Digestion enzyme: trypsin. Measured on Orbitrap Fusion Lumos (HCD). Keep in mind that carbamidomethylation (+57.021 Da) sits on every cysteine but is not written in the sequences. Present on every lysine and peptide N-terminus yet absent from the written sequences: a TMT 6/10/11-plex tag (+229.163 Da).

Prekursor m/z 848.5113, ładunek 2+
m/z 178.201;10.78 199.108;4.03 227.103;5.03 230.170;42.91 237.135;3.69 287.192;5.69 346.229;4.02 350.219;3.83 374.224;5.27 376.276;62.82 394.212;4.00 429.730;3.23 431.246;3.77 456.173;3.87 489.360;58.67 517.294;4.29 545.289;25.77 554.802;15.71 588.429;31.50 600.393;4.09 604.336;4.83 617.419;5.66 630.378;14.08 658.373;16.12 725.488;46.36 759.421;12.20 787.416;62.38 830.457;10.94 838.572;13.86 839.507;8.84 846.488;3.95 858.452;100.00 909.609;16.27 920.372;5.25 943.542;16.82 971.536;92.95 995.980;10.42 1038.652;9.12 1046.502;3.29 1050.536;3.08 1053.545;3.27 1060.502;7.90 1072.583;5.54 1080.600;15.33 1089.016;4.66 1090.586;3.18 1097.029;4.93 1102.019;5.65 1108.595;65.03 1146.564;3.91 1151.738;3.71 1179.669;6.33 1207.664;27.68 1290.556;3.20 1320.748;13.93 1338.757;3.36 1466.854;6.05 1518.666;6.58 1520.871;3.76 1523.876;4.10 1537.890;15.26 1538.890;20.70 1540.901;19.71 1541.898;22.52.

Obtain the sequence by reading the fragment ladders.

Precursor m/z 848.5113, charge 2+, neutral mass 1695.008 Da.

y series, read from the C-terminus, beginning at water plus a proton (19.018):
y1 376.276: +357.258 = K(+229.16)
y2 489.360: +113.084 = L/I
y3 588.429: +99.069 = V
y4 725.488: +137.059 = H
y5 838.572: +113.084 = L/I
y6 909.609: +71.037 = A
y7 1038.652: +129.043 = E
y8 1151.738: +113.086 = L/I
Spacing between the final y ion and MH+: 544.28 = possibly E + W, after taking off the terminal +229.16

Here is the b series, read from the N-terminus and starting from a proton (1.007):
b1 287.192: +286.185 = G with the terminal +229.16
b2 374.224: +87.032 = S
b3 431.246: +57.022 = G
b4 545.289: +114.043 = N
b5 658.373: +113.084 = L/I
b6 787.416: +129.043 = E
b7 858.452: +71.036 = A
b8 971.536: +113.084 = L/I
b9 1108.595: +137.059 = H
b10 1207.664: +99.069 = V
b11 1320.748: +113.084 = L/I
Remaining mass between the last b ion and MH+ - H2O: 357.26 = K(+229.16)

The peptide that matches is GSGNLEAIHVIK, with a calculated mass of 1695.008 Da. Note that the steps do not separate L from I.

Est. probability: 0.99
Fragment assignments: 230.170 cleaved tag, 237.135 internal HV, 287.192 b1, 346.229 a2, 350.219 internal IHV, 374.224 b2, 376.276 y1, 431.246 b3, 489.360 y2, 517.294 a4, 545.289 b4, 554.802 b9²⁺, 588.429 y3, 604.336 b10²⁺, 630.378 a5, 658.373 b5, 725.488 y4, 759.421 a6, 787.416 b6, 830.457 a7, 838.572 y5, 839.507 prec-H2O²⁺, 858.452 b7, 909.609 y6, 943.542 a8, 971.536 b8, 1038.652 y7, 1080.600 a9, 1090.586 b9-H2O, 1108.595 b9, 1151.738 y8, 1179.669 a10, 1207.664 b10, 1320.748 b11